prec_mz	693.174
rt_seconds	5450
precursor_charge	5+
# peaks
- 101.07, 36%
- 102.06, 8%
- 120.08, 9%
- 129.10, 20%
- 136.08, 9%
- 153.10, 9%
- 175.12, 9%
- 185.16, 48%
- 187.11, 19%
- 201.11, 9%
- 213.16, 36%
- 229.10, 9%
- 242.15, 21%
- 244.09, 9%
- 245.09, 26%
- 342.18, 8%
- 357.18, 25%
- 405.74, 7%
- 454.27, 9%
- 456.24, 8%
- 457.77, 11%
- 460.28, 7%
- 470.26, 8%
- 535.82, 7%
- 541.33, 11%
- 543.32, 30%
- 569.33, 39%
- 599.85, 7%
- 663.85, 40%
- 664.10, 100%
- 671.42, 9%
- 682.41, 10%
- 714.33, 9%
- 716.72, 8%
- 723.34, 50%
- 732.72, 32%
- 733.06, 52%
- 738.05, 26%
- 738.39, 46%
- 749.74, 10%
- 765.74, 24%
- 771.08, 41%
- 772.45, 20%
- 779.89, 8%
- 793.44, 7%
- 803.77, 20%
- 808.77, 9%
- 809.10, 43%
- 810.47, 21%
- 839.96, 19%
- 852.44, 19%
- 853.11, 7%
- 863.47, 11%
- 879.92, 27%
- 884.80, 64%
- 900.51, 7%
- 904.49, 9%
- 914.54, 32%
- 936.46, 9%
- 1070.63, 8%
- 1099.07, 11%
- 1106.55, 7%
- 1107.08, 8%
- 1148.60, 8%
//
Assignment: VLENILQPMIVSGM[+15.9949]LEHETIQGVSGVKPTGLR
Confidence in the match: 0.70
Not ruled out: VLENILQPM[+15.9949]IVSGMLEHETIQGVSGVKPTGLR (confidence 0.25)
Positional isomers that this scan does not fully resolve.
Protein match: Unconventional myosin-Va (Myo5a, Q99104)
Residues: 1614-1645
Identified fragments for the leading candidate: 175.12: y1, 543.32: y5, 671.42: y6, 914.54: y9, 457.77: y9(2+), 1070.63: y11, 535.82: y11(2+), 599.85: y12(2+), 839.96: y16(2+), 904.49: y17(2+), 738.05: y21(3+), 771.08: y22(3+), 808.77: y23(3+), 852.44: y24(3+), 884.80: y25(3+), 213.16: b2, 456.24: b4, 569.33: b5, 682.41: b6, 810.47: b7, 405.74: y8-NH3(2+), 793.44: b7-NH3, 185.16: a2, 541.33: a5, 342.18: PMI internal, 357.18: LEN internal, 470.26: LENI internal, 101.07: imm(Q), 102.06: imm(E), 738.39: y21(3+) isotope

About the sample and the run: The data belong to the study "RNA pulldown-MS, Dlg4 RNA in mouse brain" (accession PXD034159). Source organism: Mus musculus. Sample details: material: brain lysate; extract: RNA pulldown eluate (biotin elution). Proteolysis was carried out with trypsin. Spectra from Q Exactive HF.